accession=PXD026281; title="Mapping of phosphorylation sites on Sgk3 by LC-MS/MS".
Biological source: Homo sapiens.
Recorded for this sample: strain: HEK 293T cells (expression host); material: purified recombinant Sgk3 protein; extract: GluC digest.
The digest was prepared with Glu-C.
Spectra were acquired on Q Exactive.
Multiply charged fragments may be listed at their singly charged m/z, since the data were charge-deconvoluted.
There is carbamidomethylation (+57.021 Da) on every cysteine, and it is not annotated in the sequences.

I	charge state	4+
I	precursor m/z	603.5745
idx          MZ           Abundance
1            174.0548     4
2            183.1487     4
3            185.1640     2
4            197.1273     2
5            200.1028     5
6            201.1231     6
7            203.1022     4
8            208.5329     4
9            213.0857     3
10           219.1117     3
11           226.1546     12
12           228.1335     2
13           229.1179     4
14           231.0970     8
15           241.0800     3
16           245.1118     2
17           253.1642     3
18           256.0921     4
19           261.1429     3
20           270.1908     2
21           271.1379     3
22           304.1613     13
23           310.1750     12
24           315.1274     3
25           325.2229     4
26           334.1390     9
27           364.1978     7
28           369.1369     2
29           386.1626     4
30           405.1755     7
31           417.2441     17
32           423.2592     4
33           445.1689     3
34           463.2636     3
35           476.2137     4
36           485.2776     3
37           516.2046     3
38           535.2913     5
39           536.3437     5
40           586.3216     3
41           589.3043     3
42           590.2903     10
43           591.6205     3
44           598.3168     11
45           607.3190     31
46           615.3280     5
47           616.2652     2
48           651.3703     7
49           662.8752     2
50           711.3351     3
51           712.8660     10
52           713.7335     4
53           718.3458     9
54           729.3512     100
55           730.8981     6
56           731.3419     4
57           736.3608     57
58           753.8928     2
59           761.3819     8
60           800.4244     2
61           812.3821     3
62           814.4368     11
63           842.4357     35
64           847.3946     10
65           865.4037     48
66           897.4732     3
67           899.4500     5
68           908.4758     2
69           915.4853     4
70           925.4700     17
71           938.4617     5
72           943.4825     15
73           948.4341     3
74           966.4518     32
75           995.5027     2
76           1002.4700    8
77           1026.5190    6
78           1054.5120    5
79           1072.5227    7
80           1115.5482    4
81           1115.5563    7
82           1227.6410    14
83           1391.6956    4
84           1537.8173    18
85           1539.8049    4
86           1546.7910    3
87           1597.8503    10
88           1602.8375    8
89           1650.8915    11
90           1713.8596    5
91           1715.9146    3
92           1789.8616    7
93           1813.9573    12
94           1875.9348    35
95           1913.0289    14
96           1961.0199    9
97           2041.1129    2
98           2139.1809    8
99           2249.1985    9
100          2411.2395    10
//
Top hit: GSEPKVYLLYRPGHYDILYK [0.99]
Calculated mass: 2410.2685 Da
Intensity explained: 23%
Source protein: Ubiquitin thioesterase OTUB1 (OTUB1, Q96FW1)
Order not fixed by the main ion series: G1-P4, Y10-G13, Y19-K20
Fragment annotation: [(256.0921, "b3-H2O"), (310.1750, "y2"), (325.2229, "int(PKV)"), (423.2592, "y3"), (485.2776, "b9-H2O²⁺"), (536.3437, "y4"), (598.3168, "b6"), (651.3703, "y5"), (712.8660, "y11²⁺"), (730.8981, "b13²⁺"), (761.3819, "b7"), (814.4368, "y6"), (938.4617, "b16²⁺"), (1537.8173, "y12"), (1597.8503, "b14"), (1650.8915, "y13"), (1813.9573, "y14"), (1875.9348, "b16"), (1913.0289, "y15"), (2041.1129, "y16"), (2249.1985, "y18-H2O")]